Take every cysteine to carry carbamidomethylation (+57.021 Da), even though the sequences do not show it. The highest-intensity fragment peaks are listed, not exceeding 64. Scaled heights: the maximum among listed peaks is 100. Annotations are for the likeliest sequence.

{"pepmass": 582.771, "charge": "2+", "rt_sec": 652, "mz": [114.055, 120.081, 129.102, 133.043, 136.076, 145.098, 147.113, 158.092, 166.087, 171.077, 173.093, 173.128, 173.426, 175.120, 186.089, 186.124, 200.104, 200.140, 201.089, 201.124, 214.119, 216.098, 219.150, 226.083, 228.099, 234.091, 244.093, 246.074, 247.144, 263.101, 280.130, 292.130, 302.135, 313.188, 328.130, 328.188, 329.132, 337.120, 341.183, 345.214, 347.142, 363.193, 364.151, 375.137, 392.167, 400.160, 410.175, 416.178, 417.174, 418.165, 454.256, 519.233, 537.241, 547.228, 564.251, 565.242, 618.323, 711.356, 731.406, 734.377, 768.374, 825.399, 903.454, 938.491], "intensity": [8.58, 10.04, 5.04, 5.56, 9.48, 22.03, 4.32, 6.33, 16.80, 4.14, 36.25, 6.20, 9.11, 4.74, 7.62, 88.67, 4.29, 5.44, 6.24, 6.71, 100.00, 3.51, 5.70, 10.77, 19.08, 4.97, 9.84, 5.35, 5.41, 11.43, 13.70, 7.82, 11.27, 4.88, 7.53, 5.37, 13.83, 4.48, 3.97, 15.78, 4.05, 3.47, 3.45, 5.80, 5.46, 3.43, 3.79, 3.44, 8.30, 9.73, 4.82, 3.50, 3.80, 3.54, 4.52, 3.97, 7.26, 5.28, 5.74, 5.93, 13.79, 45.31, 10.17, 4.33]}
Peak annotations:
ion	m/z
a1	133.043
y1-NH3	158.092
y1	175.120
a2	234.091
b5	547.228
y5	618.323
y6	731.406
y8	903.454
Rank 1: CTGDLSVQER, probability 90%
PTMs: only the fixed ones; Theoretical neutral mass: 1163.5241 Da; Backbone bonds with an ion: 4 of 9; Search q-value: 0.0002; Residues the ladder does not order: C1-T2, G3-D4, S6-E9

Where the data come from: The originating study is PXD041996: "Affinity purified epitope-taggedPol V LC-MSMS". Source species: Arabidopsis thaliana. Proteins were cut into peptides with trypsin. Fragmentation: HCD; instrument: Q Exactive.